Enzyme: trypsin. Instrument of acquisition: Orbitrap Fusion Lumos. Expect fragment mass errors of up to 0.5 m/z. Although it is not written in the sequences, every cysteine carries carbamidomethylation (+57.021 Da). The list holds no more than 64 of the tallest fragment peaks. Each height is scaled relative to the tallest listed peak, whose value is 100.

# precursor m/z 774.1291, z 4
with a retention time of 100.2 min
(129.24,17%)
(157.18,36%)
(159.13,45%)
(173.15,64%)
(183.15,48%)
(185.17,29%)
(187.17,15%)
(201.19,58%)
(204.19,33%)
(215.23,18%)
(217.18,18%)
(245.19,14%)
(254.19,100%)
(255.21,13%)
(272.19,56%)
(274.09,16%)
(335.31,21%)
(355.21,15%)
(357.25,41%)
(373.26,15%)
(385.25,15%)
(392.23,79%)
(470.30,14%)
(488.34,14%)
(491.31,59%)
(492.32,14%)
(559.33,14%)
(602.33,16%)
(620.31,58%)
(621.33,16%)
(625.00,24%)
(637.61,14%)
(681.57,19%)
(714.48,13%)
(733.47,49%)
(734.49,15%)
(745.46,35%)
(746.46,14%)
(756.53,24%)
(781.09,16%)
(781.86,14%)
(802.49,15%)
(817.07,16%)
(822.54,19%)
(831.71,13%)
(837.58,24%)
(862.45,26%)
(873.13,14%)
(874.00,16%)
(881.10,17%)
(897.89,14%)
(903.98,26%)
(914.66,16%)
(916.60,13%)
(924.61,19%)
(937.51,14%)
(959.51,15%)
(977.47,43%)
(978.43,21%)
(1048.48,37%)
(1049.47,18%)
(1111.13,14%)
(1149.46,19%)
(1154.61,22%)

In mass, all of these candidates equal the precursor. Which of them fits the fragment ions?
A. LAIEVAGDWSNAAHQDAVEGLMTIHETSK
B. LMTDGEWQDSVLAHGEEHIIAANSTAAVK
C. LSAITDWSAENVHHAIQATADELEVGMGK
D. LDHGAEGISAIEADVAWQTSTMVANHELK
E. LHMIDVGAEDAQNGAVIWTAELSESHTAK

Choice C (LSAITDWSAENVHHAIQATADELEVGMGK).

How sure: 0.99
Fragment annotation:
- b3-H2O, 254.19
- y4, 392.23
- a2, 173.15
- y5, 491.31
- b2, 201.19
- y6, 620.31
- b3, 272.19
- y7, 733.47
- b2-H2O, 183.15
- Imm-W, 159.13
- y9, 977.47
- a4, 357.25
- y10, 1048.48
- y2, 204.19
- y17++ or y25+++, 903.98
- y8, 862.45
- y3, 335.31
- y9 isotope, 978.43
- y11, 1149.46
- y10 isotope, 1049.47
- y6-H2O, 602.33
- y6 isotope, 621.33
- b15++, 817.07
- y7 isotope, 734.49
- y2-NH3, 187.17
- b4, 385.25
- b17++, 937.51
- y5 isotope, 492.32